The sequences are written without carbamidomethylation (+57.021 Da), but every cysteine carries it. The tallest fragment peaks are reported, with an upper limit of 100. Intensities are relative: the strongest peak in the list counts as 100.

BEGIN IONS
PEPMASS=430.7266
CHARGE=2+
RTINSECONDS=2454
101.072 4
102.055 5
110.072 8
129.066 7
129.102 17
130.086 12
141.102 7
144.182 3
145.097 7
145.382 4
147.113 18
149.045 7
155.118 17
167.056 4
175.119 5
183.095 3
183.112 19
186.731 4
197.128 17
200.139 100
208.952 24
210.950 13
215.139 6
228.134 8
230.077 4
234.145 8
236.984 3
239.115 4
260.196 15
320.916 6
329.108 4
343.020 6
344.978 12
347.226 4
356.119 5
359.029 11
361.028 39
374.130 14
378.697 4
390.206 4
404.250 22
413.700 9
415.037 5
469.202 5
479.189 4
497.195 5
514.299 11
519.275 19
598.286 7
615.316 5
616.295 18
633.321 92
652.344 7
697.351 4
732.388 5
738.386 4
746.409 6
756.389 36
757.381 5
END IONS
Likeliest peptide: NINDGSLK
Estimated confidence: 99%
PTMs: none
Elemental formula: C35H61N11O14
Error: -1.5 ppm
Backbone bonds with an ion: 7 of 7
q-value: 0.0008
Organism: Saccharomyces cerevisiae
Precursor neutral mass: 859.439 Da
Order not fixed by the main ion series: none
Annotation: 129.102 is y(1)-18; 130.086 is y(1)-17; 147.113 is y(1); 200.139 is a(2); 228.134 is b(2); 230.077 is int ND; 260.196 is y(2); 347.226 is y(3); 374.130 is int NDGS; 404.250 is y(4); 497.195 is b(5)-17; 519.275 is y(5); 615.316 is y(6)-18; 616.295 is y(6)-17; 633.321 is y(6); 746.409 is y(7)

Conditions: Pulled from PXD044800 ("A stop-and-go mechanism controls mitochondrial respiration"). Source organism: Saccharomyces cerevisiae. The sample: material: mitochondria. The proteins had been digested by trypsin. The instrument was Orbitrap Exploris 480.